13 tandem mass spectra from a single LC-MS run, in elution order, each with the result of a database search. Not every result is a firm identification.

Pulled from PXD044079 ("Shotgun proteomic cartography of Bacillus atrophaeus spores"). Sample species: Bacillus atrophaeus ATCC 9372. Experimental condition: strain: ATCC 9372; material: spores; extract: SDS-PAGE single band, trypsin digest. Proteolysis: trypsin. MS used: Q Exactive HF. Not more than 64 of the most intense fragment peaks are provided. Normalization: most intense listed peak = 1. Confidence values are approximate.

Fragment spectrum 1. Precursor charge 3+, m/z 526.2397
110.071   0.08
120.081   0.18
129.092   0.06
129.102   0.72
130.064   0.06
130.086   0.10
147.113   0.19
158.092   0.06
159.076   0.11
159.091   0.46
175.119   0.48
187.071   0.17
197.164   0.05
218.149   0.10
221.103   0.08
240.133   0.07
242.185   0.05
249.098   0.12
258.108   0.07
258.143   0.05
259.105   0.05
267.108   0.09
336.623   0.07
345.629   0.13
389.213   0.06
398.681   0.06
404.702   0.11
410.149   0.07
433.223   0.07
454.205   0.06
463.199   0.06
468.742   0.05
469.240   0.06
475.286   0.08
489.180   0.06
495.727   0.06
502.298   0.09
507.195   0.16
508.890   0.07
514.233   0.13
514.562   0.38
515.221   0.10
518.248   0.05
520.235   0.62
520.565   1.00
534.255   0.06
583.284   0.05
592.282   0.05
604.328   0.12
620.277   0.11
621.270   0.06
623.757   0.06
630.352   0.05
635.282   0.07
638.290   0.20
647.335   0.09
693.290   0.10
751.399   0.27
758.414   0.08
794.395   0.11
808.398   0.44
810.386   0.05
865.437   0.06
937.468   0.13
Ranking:
- QALSHDEQQLVDR plus a calcium ion in place of two protons (+37.947 Da), site not determined | 0.90
Peaks accounted for:
110.07: H immonium
158.09: y1-NH3
175.12: y1
336.62: b6-H2O^2
345.63: b6^2
389.21: y3
410.15: b7^2
502.30: y4
520.24: p-H2O^3
520.57: p-NH3^3
623.76: y10-H2O^2
630.35: y5
635.28: b11-H2O^2
693.29: b12-NH3^2
758.41: y6

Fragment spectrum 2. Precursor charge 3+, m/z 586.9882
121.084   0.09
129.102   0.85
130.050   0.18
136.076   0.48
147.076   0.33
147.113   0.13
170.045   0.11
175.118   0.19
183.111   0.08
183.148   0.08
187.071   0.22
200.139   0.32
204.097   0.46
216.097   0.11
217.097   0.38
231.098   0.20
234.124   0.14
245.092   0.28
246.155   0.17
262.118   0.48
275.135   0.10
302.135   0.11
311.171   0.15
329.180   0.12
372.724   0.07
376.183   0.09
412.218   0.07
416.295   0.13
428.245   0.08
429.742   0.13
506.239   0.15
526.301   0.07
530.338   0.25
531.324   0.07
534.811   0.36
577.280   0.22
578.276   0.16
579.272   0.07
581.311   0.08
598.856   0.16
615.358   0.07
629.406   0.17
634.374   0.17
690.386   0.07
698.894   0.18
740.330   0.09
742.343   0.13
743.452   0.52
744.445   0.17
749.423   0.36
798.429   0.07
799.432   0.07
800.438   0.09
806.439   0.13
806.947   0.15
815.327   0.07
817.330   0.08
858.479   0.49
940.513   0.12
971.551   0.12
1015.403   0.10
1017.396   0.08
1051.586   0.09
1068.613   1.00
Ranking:
- FNTEAKPLN(+0.98)NVNIRK | 0.70
- FNTEAKPLNN(+0.98)VNIRK | 0.25
Localization is not certain.
Peaks accounted for, taking the likeliest candidate:
129.10: y1-H2O
147.11: y1
200.14: y3-NH3^2
216.10: NT internal
231.10: TE internal
234.12: a2
245.09: b2-NH3
262.12: b2
302.14: TEA internal
311.17: EAK-H2O internal
329.18: EAK internal
416.30: y3
429.74: y7^2
526.30: y9-NH3^2
530.34: y4
534.81: y9^2
581.31: p-NH3^3
598.86: y10^2
629.41: y5
634.37: y11^2
690.39: y12-NH3^2
698.89: y12^2
743.45: y6
749.42: y13^2
806.44: y14^2
806.95: y14^2 M+1
858.48: y7
971.55: y8
1051.59: y9-NH3
1068.61: y9

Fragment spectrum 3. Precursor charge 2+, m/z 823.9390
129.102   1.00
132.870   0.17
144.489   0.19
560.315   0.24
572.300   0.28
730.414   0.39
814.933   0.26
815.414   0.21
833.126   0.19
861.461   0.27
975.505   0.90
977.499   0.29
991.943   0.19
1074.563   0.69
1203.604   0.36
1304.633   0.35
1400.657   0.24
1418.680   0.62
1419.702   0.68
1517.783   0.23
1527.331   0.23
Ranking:
- KVNTEVNMAVNLGTR at M+1 | 0.99
Backbone bonds with an ion: 9 of 14
Peaks accounted for:
560.32: y5
572.30: b5
730.41: y7
814.93: p-NH3^2
861.46: y8
975.51: y9
1074.56: y10
1203.60: y11
1304.63: y12
1418.68: y13
1517.78: y14

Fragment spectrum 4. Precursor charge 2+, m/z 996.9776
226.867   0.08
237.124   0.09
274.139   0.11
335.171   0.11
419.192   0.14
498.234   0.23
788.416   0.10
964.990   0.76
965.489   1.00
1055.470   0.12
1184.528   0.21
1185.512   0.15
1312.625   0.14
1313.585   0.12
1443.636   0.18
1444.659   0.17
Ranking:
- TATYLMKEDNQTVYGMK | 0.90
Backbone bonds with an ion: 7 of 16
Peaks accounted for:
274.14: b3
335.17: y3
419.19: b4-H2O
498.23: y4
1055.47: y9
1184.53: y10
1312.63: y11
1443.64: y12

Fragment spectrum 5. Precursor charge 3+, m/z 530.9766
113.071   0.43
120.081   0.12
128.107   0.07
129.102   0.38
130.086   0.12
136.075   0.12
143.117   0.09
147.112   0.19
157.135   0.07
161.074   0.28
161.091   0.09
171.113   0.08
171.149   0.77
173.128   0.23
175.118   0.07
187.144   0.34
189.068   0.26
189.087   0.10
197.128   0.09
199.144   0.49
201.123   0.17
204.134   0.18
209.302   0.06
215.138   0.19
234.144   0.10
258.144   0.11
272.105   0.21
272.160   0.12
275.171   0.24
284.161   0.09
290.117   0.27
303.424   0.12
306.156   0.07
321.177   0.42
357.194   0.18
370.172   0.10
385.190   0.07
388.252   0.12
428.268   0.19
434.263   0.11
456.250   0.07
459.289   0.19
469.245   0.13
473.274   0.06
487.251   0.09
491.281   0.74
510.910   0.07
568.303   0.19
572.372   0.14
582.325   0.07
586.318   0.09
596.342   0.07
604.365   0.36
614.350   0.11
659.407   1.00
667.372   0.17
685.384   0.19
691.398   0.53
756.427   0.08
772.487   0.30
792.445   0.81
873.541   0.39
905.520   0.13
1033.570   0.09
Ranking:
- VVVTGTGAITSIGLSSK at M+1 | 0.99
Backbone bonds with an ion: 11 of 16
Peaks accounted for:
129.10: y1-H2O
130.09: y1-NH3
143.12: IG-CO internal
147.11: y1
161.09: y3^2
171.11: IG internal
171.15: a2
173.13: VT-CO internal
187.14: IT-CO internal
189.09: TS internal
197.13: IT-H2O internal
199.14: b2
201.12: VT internal
215.14: IT internal
234.14: y2
258.14: VTG internal
321.18: y3
434.26: y4
473.27: y5-H2O
491.28: y5
604.37: y6
614.35: b7
667.37: b8-H2O
685.38: b8
691.40: y7
792.45: y8
905.52: y9

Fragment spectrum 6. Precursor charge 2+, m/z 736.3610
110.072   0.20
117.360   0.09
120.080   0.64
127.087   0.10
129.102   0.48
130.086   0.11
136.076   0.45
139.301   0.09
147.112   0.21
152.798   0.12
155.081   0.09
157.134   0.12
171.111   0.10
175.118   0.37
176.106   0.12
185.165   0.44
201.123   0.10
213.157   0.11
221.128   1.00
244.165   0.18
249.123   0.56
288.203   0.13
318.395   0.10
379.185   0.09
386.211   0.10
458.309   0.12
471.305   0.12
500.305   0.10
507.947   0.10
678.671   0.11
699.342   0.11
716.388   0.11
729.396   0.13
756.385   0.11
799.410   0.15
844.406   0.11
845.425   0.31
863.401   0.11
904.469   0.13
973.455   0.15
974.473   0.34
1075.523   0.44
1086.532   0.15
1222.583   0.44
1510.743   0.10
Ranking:
- TFFTEEEEAVLR at M+1 | 0.99
Backbone bonds with an ion: 8 of 11
Peaks accounted for:
120.08: F immonium
171.11: AV internal
175.12: y1
185.17: VL-CO internal
213.16: VL internal
221.13: a2
249.12: b2
288.20: y2
458.31: y4
716.39: y6
845.43: y7
974.47: y8
1075.52: y9
1222.58: y10

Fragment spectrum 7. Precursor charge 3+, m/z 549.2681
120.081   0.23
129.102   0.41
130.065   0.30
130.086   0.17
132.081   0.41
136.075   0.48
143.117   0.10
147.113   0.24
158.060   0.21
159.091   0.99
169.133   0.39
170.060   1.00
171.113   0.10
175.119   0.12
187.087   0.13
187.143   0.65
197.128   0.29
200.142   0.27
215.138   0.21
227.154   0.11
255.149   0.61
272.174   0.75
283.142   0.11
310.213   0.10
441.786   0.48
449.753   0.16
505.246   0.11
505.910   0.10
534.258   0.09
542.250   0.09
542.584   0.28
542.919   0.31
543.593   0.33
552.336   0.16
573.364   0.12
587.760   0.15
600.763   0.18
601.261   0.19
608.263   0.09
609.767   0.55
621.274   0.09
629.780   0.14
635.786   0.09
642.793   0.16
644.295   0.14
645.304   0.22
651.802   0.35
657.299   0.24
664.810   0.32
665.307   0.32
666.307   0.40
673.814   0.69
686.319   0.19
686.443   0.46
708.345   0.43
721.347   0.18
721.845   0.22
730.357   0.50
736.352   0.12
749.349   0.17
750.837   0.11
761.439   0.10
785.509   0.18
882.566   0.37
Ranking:
- WLGGTLTNFETIQK plus a calcium ion in place of two protons (+37.947 Da), site not determined | 0.40
Peaks accounted for:
120.08: F immonium
129.10: y1-H2O
130.09: y1-NH3
147.11: y1
159.09: W immonium
272.17: a2
543.59: p-NH3^3
645.30: y11^2
664.81: y12-H2O^2
665.31: y12-NH3^2
673.81: y12^2
721.35: y13-H2O^2
721.85: y13-NH3^2
730.36: y13^2

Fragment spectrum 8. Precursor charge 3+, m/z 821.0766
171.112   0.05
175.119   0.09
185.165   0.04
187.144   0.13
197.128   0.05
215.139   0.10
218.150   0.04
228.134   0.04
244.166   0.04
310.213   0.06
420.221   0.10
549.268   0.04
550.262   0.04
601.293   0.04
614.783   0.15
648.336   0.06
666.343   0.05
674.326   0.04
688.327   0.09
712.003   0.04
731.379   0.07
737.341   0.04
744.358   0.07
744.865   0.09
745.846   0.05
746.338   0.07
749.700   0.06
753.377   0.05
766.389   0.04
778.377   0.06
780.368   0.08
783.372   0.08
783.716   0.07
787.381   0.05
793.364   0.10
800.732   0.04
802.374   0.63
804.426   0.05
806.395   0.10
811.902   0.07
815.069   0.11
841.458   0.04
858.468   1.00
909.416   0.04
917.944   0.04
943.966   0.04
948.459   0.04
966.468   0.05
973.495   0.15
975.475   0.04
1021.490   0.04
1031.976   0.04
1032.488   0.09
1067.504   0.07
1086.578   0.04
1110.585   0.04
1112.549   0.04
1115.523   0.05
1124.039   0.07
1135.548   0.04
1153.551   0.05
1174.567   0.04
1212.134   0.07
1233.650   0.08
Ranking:
- ITLANNPSHLEFIDPIVEGSTR, carrying a potassium ion in place of a proton (+37.956 Da) at an undetermined site | 0.90
Peaks accounted for:
175.12: y1
187.14: a2
197.13: b2-H2O
215.14: b2
310.21: b3-H2O
420.22: y4
549.27: y5
614.78: b11^2
648.34: y6
688.33: b12^2
712.00: y19^3
744.87: b13^2
749.70: y20^3
793.36: b14-H2O^2
802.37: b14^2
815.07: p-H2O^3
858.47: y8
909.42: y16-NH3^2
917.94: y16^2
948.46: b17-NH3^2
966.47: y17-NH3^2
973.50: y9
1021.49: b18^2
1031.98: y18^2
1067.50: y19^2
1086.58: y10
1115.52: y20-NH3^2
1124.04: y20^2
1135.55: b21-NH3^2
1174.57: y21^2
1233.65: y11

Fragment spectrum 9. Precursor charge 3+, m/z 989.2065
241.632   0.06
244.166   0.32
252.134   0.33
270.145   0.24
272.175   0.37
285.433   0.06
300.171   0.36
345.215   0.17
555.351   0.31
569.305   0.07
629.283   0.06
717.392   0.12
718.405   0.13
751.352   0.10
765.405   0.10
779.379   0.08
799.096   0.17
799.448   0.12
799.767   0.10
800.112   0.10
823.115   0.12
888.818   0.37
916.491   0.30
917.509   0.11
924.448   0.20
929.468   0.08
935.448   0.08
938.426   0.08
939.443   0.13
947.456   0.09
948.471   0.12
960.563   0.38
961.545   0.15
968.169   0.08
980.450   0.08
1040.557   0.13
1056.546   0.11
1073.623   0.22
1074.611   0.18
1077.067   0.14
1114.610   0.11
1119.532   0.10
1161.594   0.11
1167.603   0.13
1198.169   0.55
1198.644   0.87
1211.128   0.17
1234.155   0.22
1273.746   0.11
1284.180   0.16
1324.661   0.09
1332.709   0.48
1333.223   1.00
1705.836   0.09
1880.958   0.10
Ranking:
- LWPTAPAFSLYAKEDTVIGGKYPITPK at M+2 | 0.90
Backbone bonds with an ion: 11 of 26
Peaks accounted for:
244.17: y2
252.13: PTA-H2O internal
270.15: PTA internal
272.18: a2
300.17: b2
345.22: y3
555.35: y5
569.31: b5
718.41: y6
960.56: y9
1040.56: y19^2
1073.62: y10
1114.61: b21-H2O^2
1198.17: y22^2
1273.75: y12
1284.18: y24^2
1332.71: y25^2

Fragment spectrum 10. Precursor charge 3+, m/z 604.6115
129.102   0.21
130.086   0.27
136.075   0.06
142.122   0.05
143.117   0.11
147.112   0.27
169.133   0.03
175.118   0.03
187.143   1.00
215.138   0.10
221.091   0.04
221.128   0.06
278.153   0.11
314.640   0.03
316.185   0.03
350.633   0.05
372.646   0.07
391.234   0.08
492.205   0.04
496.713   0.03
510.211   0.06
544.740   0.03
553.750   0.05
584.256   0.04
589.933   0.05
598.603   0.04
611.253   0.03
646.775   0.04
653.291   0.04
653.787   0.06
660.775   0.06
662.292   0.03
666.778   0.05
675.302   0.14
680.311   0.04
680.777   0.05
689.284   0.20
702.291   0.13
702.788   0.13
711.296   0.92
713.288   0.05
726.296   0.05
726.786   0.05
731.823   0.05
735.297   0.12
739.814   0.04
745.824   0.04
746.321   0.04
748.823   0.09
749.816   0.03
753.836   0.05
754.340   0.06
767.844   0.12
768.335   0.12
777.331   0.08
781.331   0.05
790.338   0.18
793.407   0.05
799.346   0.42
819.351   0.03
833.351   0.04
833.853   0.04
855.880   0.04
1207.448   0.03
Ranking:
- TITFQDFQLSSDLMK + a calcium ion in place of two protons (+37.947 Da) (site open) | 0.90
Peaks accounted for:
129.10: y1-H2O
130.09: y1-NH3
147.11: y1
187.14: a2
215.14: b2
278.15: y2
316.19: b3
391.23: y3
598.60: p-H2O^3
611.25: y10^2
666.78: y11-NH3^2
675.30: y11^2
739.81: y12-H2O^2
748.82: y12^2
790.34: y13-H2O^2
793.41: y7
799.35: y13^2
855.88: y14^2

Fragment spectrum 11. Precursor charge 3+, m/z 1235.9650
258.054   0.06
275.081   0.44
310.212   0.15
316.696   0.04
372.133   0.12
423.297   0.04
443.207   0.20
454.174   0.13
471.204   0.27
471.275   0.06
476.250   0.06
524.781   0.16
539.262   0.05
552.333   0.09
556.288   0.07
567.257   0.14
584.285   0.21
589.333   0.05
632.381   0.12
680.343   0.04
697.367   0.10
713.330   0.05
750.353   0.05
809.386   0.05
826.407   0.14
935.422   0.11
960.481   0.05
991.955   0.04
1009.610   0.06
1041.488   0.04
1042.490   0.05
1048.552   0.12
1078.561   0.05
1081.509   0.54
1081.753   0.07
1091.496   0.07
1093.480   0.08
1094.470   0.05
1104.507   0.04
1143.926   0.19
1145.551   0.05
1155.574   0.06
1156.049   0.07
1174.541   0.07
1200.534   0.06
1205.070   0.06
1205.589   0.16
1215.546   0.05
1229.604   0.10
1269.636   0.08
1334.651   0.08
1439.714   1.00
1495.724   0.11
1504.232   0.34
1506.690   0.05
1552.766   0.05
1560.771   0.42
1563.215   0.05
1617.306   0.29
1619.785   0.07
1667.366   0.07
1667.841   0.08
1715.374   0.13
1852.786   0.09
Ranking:
- C(+57.02)NPVLLEPIMKVEVVIPEEYMGDIMGDITSRR at M+2 | 0.90
Backbone bonds with an ion: 14 of 31
Peaks accounted for:
258.05: b2-NH3
275.08: b2
310.21: PVL internal
316.70: y5^2
372.13: b3
423.30: PVLL internal
443.21: a4
454.17: b4-NH3
471.20: b4
524.78: y9^2
552.33: PVLLE internal
556.29: a5
567.26: b5-NH3
584.29: b5
632.38: y5
680.34: b6-NH3
697.37: b6
809.39: b7-NH3
826.41: b7
935.42: y16^2
991.96: y17^2
1041.49: y18^2
1048.55: y9
1143.93: y30^3
1145.55: y10-H2O
1155.57: y20^2
1205.07: y21^2
1229.60: p-NH3^3
1334.65: y23^2
1439.71: y25^2
1495.72: y26-NH3^2
1504.23: y26^2
1560.77: y27^2
1617.31: y28^2
1715.37: y30^2
1852.79: y16-NH3

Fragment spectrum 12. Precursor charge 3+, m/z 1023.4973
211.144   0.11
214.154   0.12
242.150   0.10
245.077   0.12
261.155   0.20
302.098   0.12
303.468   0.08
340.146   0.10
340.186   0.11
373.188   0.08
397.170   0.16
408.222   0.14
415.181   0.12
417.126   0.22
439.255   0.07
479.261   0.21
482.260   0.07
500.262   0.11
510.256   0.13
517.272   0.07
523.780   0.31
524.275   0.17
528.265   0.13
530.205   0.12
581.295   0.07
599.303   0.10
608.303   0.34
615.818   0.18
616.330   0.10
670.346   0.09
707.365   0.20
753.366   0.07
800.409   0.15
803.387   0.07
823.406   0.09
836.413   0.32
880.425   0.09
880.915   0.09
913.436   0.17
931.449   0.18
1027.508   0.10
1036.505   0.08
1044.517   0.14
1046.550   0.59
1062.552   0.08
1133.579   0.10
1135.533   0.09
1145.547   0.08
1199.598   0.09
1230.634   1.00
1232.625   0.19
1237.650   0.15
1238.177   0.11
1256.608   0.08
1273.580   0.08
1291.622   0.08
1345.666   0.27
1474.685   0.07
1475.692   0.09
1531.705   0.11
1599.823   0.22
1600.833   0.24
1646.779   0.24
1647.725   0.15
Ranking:
- EDLGIAANFLYTLN(+0.98)GEDPSPIEVEAFNK at M+1 | 0.90
Backbone bonds with an ion: 20 of 27
Peaks accounted for:
211.14: PI internal
242.15: GIA internal
245.08: b2
261.16: y2
302.10: N(+0.98)GE internal
340.15: b3-H2O
340.19: PIE internal
397.17: b4-H2O
408.22: y3
415.18: b4
417.13: N(+0.98)GED internal
439.26: PIEV internal
479.26: y4
510.26: b5-H2O
523.78: y9^2
528.27: b5
581.30: b6-H2O
599.30: b6
608.30: y5
615.82: y11^2
670.35: b7
707.37: y6
836.41: y7
880.43: y16^2
913.44: b9-H2O
931.45: b9
1027.51: b10-NH3
1044.52: b10
1046.55: y9
1133.58: y10
1230.63: y11
1291.62: b12-NH3
1345.67: y12
1474.69: y13
1475.69: y13 M+1
1531.71: y14

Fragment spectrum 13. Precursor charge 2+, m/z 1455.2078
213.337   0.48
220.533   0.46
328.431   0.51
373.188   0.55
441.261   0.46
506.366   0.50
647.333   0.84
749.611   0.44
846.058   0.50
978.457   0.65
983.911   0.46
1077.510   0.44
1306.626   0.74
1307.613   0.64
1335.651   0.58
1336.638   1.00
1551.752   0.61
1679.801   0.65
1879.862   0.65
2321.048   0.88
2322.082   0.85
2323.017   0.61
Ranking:
- IVC(+57.02)TIGPASESIEMLTN(+0.98)LMEAGMNVAR at M+1 | 0.45
- IVC(+57.02)TIGPASESIEMLTNLMEAGMNVAR at M+2 | 0.15
A deamidated peptide is hard to tell from a heavier isotope of the unmodified one.
Peaks accounted for, taking the likeliest candidate:
373.19: b3
441.26: y4-H2O
647.33: y6
978.46: y9
1307.61: y12
1551.75: y14
2322.08: y22